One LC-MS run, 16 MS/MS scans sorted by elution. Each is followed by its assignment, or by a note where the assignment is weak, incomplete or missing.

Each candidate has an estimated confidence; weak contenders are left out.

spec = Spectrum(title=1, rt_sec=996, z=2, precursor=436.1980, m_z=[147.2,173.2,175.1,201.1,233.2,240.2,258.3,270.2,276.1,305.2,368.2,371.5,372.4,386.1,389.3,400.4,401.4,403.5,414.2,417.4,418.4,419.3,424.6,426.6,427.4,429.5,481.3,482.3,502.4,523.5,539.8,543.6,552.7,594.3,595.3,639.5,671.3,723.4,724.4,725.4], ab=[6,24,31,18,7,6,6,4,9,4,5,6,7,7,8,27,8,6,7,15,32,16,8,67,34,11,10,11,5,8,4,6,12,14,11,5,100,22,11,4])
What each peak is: no ion series assigned
ID: no peptide assigned

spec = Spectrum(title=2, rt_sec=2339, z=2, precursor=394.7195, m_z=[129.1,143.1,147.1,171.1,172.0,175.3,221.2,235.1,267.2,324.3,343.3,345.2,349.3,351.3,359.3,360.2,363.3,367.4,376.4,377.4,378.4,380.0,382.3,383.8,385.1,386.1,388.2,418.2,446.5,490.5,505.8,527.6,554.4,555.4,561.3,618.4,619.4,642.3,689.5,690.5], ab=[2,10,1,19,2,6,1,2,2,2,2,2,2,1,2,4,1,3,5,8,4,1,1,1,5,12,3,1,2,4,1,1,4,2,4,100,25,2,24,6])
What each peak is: {"a2": 143.1, "y1": 147.1, "b2": 171.1, "precursor-H2O^2": 386.1, "y4": 561.3, "y5": 618.4, "y5 isotope": 619.4, "b6": 642.3, "y6": 689.5, "y6 isotope": 690.5}
ID: VAGDWLK - 0.85
Chemical formula: C37H57N9O10 | Backbone bonds with an ion: 4 of 6 | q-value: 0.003 | Order not shown by the fragments: D4-L6

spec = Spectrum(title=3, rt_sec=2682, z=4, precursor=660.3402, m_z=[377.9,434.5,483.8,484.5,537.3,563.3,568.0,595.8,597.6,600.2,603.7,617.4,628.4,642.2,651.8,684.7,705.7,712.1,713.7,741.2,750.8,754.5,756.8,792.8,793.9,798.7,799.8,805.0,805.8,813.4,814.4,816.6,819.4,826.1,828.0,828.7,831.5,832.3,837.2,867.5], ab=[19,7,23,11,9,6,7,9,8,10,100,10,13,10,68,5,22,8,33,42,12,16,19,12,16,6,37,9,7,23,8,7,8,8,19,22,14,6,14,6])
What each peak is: {"y6^2": 377.9, "y7^2": 434.5, "y8^2": 483.8, "y14^3": 537.3, "y16^3": 603.7, "y5": 617.4, "y18^3": 684.7, "y12^2": 705.7, "y19^3 or b13-H2O^2": 713.7, "y13^2": 741.2, "y6": 754.5, "y21^3": 799.8, "y14^2": 805.0, "b7-H2O": 813.4, "b7": 831.5, "b7 isotope": 832.3, "y7": 867.5}
ID: ELEESKDAQKATLNDVLHEQNVK - 0.99
Chemical formula: C111H184N32O42 | Backbone bonds with an ion: 10 of 22 | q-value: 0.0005 | Order not shown by the fragments: E1-L2, E3-S5, K6-D7, A8-Q9, T12-D15, E19-K23

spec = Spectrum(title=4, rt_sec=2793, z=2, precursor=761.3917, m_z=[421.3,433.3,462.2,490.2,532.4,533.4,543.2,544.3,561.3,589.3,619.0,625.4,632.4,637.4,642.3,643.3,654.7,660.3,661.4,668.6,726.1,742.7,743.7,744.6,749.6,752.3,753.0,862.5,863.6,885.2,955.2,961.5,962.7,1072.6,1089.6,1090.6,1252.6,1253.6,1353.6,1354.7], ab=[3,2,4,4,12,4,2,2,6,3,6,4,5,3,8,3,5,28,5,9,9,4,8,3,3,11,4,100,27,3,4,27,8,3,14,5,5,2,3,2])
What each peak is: {"y3": 421.3, "b4": 433.3, "y4-H2O": 532.4, "b5-H2O": 543.2, "b5-NH3": 544.3, "b5": 561.3, "a6": 632.4, "y5": 637.4, "b6-H2O": 642.3, "b6": 660.3, "b6 isotope": 661.4, "y11-H2O^2": 668.6, "y12^2": 726.1, "precursor-H2O^2": 752.3, "y7": 862.5, "y7 isotope": 863.6, "y8": 961.5, "y8 isotope": 962.7, "y9-NH3": 1072.6, "y9": 1089.6, "y9 isotope": 1090.6, "y10": 1252.6, "y10 isotope": 1253.6, "y11": 1353.6, "y11 isotope": 1354.7}
ID: APTYQVPQSEVFR - 0.99
Chemical formula: C69H104N18O21 | Backbone bonds with an ion: 8 of 12 | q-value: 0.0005 | Order not shown by the fragments: P7-Q8, S9-E10, V11-R13

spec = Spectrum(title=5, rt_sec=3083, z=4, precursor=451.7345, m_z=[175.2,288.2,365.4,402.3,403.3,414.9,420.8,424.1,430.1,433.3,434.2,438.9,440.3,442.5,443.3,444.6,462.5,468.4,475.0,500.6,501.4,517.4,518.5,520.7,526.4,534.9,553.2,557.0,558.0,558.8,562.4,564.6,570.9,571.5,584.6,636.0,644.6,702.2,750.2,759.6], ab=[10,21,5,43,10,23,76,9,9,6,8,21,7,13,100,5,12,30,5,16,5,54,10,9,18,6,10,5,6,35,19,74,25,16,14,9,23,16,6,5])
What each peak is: {"y1": 175.2, "y2": 288.2, "b3": 365.4, "y3": 402.3, "y3 isotope": 403.3, "b11^3": 430.1, "b12^3": 468.4, "y4": 517.4, "y4 isotope": 518.5, "y8^2": 534.9, "y14^3": 564.6, "b10^2": 570.9, "y9^2": 584.6, "b11^2": 644.6, "b12^2": 702.2}
ID: LNHQGSVKEFFDNIR - 0.99
Chemical formula: C80H122N24O24 | Backbone bonds with an ion: 9 of 14 | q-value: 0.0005 | Order not shown by the fragments: N2-H3, Q4-S6, K8-F10

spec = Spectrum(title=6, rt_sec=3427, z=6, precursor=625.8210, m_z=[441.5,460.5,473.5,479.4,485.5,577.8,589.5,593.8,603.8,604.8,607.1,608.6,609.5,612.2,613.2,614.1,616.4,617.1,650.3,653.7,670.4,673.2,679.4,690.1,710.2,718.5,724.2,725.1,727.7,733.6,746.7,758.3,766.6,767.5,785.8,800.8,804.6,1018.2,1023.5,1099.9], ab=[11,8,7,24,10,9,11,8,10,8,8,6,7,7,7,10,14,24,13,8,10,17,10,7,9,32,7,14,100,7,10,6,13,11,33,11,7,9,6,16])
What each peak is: {"b6-NH3 or b17^3": 650.3, "y13^2": 670.4, "b18^3": 679.4, "y15^2 or b19-H2O^3": 727.7, "b19^3": 733.6, "y22^3": 758.3, "b20^3": 766.6, "b21^3": 785.8, "b22^3": 804.6, "b18^2": 1018.2, "b19^2": 1099.9}
ID: LNTHSNRQEVLDAVDRVSYVGGGGTNTGDALQHIR - 0.65

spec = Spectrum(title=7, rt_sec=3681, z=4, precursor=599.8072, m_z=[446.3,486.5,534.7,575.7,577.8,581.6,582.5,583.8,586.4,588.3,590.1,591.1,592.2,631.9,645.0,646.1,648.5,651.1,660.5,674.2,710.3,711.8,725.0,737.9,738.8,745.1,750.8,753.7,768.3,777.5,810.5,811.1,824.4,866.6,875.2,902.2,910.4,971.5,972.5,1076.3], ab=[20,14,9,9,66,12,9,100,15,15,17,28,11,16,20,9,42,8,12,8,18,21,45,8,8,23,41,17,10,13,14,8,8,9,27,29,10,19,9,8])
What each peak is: {"y4": 446.3, "b10^2": 575.7, "b16^3": 583.8, "b11^2": 631.9, "y6": 648.5, "b12^2": 660.5, "b13^2": 725.0, "y20^3": 737.9, "b21^3": 750.8, "b14^2": 753.7, "y7": 777.5, "b15^2": 810.5, "b16^2": 875.2, "b17^2": 910.4, "b20^2": 1076.3}
ID: GKSFEELKTELGEGNEAMSLVK - 0.99
Chemical formula: C103H170N26O37S | Backbone bonds with an ion: 12 of 21 | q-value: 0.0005 | Order not shown by the fragments: G1-K2, S3-E10, S19-L20

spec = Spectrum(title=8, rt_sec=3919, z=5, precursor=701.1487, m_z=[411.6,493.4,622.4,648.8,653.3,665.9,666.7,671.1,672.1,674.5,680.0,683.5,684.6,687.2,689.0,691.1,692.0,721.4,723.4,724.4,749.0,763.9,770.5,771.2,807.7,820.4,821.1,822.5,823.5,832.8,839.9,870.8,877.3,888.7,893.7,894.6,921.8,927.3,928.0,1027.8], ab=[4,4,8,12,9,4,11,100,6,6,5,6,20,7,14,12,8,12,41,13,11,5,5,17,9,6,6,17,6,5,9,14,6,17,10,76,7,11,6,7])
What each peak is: {"y4": 493.4, "y5": 622.4, "y6": 723.4, "y6 isotope": 724.4, "b14^2": 763.9, "b15^2": 820.4, "y7": 822.5, "y7 isotope": 823.5, "b23^3": 870.8, "b16^2": 877.3, "y8": 893.7, "y23^3 or b24^3": 894.6, "b25^3": 927.3}
ID: HAQALQTAMDDKTDILNKEGQWNAVTEAFQK - 0.90
Chemical formula: C151H237N43O51S | Backbone bonds with an ion: 8 of 30 | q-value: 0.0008 | Order not shown by the fragments: H1-D14, N17-N23, A28-K31

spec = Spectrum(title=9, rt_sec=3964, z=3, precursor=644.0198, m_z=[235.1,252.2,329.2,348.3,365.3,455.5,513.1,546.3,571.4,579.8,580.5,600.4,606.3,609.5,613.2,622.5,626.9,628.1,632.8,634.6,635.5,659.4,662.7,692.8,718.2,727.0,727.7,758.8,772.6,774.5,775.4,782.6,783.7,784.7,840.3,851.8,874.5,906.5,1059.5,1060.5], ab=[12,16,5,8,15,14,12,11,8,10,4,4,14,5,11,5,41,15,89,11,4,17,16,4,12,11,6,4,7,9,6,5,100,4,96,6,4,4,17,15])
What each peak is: {"b2-NH3": 235.1, "b2": 252.2, "b3-NH3": 348.3, "b3": 365.3, "y9^2": 455.5, "y10^2": 513.1, "y6": 546.3, "b10^2": 579.8, "y17^3": 606.3, "y12^2": 613.2, "y7": 659.4, "y13^2": 662.7, "y14^2": 727.0, "y8": 772.6, "y15-H2O^2": 774.5, "y15^2": 783.7, "y16^2": 840.3, "b8": 906.5}
ID: NHIIEVAEDHLITIAGGK - 0.99
Chemical formula: C85H140N24O27 | Backbone bonds with an ion: 11 of 17 | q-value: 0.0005 | Order not shown by the fragments: A7-E8, T13-K18

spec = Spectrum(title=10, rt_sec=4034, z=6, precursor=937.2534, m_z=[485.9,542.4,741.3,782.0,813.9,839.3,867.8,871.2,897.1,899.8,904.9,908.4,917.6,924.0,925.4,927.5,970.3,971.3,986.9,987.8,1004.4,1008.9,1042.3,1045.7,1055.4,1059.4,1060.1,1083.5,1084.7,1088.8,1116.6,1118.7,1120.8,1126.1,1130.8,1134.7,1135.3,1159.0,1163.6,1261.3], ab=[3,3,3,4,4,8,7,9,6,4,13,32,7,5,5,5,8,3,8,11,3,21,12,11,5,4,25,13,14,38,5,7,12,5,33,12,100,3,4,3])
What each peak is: no ion series assigned
ID: unidentified

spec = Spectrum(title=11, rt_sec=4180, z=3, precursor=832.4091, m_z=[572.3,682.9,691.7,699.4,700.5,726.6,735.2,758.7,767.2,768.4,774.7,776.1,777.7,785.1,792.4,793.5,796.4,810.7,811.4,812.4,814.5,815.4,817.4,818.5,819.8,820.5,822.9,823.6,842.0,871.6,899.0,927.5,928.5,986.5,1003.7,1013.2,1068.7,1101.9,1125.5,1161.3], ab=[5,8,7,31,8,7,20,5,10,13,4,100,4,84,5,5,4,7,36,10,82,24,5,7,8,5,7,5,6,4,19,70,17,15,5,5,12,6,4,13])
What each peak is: {"y6": 699.4, "y6 isotope": 700.5, "b13^2": 735.2, "b14-H2O^2": 776.1, "b14^2": 785.1, "y7-H2O": 796.4, "b7": 811.4, "b7 isotope": 812.4, "y7": 814.5, "y7 isotope": 815.4, "y8": 927.5, "y8 isotope": 928.5, "b19^2": 1068.7, "b21^2": 1161.3}
ID: HLQDSTEPPTFESVIDPLENAR - 0.90
Chemical formula: C108H167N29O39 | Backbone bonds with an ion: 7 of 21 | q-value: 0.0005 | Order not shown by the fragments: H1-E7, P8-S13, P17-E19, N20-A21

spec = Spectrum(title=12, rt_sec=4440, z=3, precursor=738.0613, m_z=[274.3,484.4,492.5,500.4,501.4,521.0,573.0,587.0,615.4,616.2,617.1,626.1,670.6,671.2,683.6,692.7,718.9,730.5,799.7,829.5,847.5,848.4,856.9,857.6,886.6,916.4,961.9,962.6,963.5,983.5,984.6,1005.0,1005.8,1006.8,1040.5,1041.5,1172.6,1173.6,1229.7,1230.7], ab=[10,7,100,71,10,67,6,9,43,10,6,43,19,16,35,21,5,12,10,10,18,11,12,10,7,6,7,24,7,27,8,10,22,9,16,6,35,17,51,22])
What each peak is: no ion series assigned
ID: no reliable match

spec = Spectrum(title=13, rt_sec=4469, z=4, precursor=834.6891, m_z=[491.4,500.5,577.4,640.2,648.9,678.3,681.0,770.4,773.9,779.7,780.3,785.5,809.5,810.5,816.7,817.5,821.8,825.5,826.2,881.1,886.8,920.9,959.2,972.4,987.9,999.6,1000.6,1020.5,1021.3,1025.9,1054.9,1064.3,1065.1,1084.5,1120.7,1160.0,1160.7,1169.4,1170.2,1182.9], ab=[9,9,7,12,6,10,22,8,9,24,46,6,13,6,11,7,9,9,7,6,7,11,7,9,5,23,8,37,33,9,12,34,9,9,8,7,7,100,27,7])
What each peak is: {"b9^2": 500.5, "y5": 577.4, "b12^2": 648.9, "y6": 678.3, "y17^3": 681.0, "b7": 770.4, "y20^3": 779.7, "y7": 809.5, "y7 isotope": 810.5, "y8": 972.4, "b9": 999.6, "b9 isotope": 1000.6, "y17^2": 1020.5, "b27^3": 1025.9, "b28^3 or y18-H2O^2": 1054.9, "y18^2": 1064.3, "y19^2": 1120.7, "y20-H2O^2": 1160.0, "y20^2": 1169.4, "b21^2": 1182.9}
ID: TIKGQLETQPLSPPLQKLEDFYMTDSISR - 0.90
Chemical formula: C148H239N37O48S | Backbone bonds with an ion: 10 of 28 | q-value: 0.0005 | Order not shown by the fragments: T1-E7, T8-Q9, P13-F21, D25-I27, S28-R29

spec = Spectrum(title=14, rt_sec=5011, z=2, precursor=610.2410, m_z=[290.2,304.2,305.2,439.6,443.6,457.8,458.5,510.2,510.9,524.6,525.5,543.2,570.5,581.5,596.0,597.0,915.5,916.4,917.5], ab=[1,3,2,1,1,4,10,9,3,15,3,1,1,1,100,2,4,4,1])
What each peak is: no ion series assigned
ID: no confident match

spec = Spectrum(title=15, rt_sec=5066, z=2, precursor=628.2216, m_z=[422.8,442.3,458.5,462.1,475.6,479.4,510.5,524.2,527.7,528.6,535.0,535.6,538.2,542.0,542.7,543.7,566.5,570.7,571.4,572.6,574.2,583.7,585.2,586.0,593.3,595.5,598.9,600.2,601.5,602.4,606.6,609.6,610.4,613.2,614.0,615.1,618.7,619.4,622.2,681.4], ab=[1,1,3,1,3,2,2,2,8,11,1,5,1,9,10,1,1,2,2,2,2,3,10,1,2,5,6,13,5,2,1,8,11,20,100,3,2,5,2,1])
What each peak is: no ion series assigned
ID: none found

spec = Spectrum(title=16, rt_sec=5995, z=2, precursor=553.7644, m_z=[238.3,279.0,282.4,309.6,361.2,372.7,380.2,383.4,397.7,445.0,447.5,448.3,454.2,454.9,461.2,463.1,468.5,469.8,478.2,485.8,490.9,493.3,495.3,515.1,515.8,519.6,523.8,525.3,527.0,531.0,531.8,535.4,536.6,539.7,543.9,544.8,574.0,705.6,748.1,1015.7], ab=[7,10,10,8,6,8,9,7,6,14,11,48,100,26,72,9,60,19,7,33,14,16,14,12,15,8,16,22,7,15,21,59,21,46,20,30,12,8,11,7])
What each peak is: no ion series assigned
ID: no peptide assigned

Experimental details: The sample was sourced from Magallana gigas. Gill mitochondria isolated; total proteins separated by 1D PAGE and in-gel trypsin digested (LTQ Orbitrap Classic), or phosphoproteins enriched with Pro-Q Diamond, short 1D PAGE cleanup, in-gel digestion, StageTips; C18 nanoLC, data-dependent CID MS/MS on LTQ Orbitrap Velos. Recorded for this sample: material: gill mitochondria. Digestion enzyme: trypsin. Method used for fragmentation: CID. Fragment masses are of low resolution, good to about 0.5 m/z.